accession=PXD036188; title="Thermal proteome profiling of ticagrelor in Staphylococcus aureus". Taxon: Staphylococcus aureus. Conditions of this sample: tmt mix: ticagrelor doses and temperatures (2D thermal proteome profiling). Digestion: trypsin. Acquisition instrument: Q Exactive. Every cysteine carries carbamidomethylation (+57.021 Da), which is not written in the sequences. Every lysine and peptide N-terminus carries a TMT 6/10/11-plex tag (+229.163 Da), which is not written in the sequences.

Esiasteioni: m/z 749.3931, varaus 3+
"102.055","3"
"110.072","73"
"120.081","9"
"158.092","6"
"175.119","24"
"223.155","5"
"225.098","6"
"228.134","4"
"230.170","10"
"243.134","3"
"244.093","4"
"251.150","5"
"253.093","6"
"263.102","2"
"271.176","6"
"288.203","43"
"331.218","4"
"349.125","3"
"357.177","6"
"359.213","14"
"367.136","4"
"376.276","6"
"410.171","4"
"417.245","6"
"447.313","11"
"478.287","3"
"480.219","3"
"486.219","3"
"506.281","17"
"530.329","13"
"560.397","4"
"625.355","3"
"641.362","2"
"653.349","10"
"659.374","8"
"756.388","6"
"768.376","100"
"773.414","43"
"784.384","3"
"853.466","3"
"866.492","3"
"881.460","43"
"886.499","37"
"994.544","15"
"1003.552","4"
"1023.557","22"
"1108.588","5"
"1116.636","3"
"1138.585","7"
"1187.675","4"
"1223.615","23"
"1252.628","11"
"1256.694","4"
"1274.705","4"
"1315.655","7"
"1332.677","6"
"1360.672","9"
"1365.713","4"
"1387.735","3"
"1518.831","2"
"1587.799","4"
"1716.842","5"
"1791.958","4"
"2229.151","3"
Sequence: EFFDLLNDHLNEIEIR - secure, 99%
Molecular formula: C99[13C]4H157N24[15N]O31
Monoisotopic mass: 2245.1582 Da
Explained intensity: 90%
Bonds covered: 15 of 15
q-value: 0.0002
Neutral mass: 2245.157 Da
Marked peaks:
"102.055","3" Imm-E
"110.072","73" Imm-H
"120.081","9" Imm-F
"158.092","6" y1-17
"175.119","24" y1
"223.155","5" internal HL-28
"225.098","6" internal DH-28
"228.134","4" internal LN
"230.170","10" tag ion
"243.134","3" internal EI
"244.093","4" internal NE
"251.150","5" internal HL
"253.093","6" internal DH
"263.102","2" internal FD
"271.176","6" y2-17
"288.203","43" y2
"331.218","4" a1
"349.125","3" unknown
"357.177","6" internal LNE
"359.213","14" b1
"367.136","4" internal NDH
"376.276","6" unknown
"410.171","4" internal FFD
"417.245","6" y3
"447.313","11" unknown
"478.287","3" a2
"480.219","3" internal LNDH
"486.219","3" internal NEIE
"506.281","17" b2
"530.329","13" y4
"560.397","4" unknown
"625.355","3" a3
"641.362","2" y5-18
"653.349","10" b3
"659.374","8" y5
"756.388","6" y6-17
"768.376","100" b4
"773.414","43" y6
"784.384","3" unknown
"853.466","3" a5
"866.492","3" unknown
"881.460","43" b5
"886.499","37" y7
"994.544","15" b6
"1003.552","4" unknown
"1023.557","22" y8
"1108.588","5" b7
"1116.636","3" unknown
"1138.585","7" y9
"1187.675","4" unknown
"1223.615","23" b8
"1252.628","11" y10
"1256.694","4" unknown
"1274.705","4" unknown
"1315.655","7" unknown
"1332.677","6" a9
"1360.672","9" b9
"1365.713","4" y11
"1387.735","3" unknown
"1518.831","2" unknown
"1587.799","4" b11
"1716.842","5" b12
"1791.958","4" unknown
"2229.151","3" unknown